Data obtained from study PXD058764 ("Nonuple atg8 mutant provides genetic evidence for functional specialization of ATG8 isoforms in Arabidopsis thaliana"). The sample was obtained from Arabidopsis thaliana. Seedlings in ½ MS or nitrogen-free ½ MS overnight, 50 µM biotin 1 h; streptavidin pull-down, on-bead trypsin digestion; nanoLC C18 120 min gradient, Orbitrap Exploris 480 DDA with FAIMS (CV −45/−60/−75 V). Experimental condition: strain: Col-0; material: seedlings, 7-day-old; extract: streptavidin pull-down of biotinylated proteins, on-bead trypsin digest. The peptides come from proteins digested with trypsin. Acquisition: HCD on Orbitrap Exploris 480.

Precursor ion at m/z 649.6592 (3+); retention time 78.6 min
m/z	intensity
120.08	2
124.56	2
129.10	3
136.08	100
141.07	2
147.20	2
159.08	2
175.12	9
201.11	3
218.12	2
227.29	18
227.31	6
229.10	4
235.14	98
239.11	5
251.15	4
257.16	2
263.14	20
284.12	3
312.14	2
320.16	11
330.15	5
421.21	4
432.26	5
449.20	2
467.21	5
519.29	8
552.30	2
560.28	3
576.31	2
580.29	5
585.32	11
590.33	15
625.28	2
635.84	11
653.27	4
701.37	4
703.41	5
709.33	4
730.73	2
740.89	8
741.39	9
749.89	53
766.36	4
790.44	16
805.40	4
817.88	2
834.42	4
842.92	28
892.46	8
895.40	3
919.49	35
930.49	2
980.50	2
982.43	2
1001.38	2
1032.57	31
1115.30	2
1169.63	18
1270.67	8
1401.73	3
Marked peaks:
175.12,y1
432.26,y4
519.29,y5
590.33,y6
703.41,y7
790.44,y8
919.49,y9
1032.57,y10
1169.63,y11
585.32,y11 2+
1270.67,y12
635.84,y12 2+
701.37,y13 2+
749.89,y14 2+
842.92,y16 2+
892.46,y17 2+
263.14,b2
320.16,b3
449.20,b4
257.16,y2-NH3
576.31,y11-H2O 2+
740.89,y14-H2O 2+
805.40,y15-H2O 2+
834.42,y16-NH3 2+
235.14,a2
421.21,a4
141.07,int AS-H2O
159.08,int AS
201.11,int PM-CO
229.10,int PM
239.11,int TH
251.15,int HL
284.12,int GEP
312.14,int PMT-H2O
330.15,int PMT
467.21,int PMTH
580.29,int PMTHL
709.33,int PMTHLE
136.08,Y immonium
741.39,y14-H2O 2+ M+1
Possible sequences:
1) YVGEPMTHLESIASSAVR (confident)
PTMs: none | Elemental formula: C84H135N23O28S | Theoretical neutral mass: 1945.9568 Da | Mass error: -0.5 ppm | Share of listed intensity explained: 89% | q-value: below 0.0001 | Observed mass: 1945.956 Da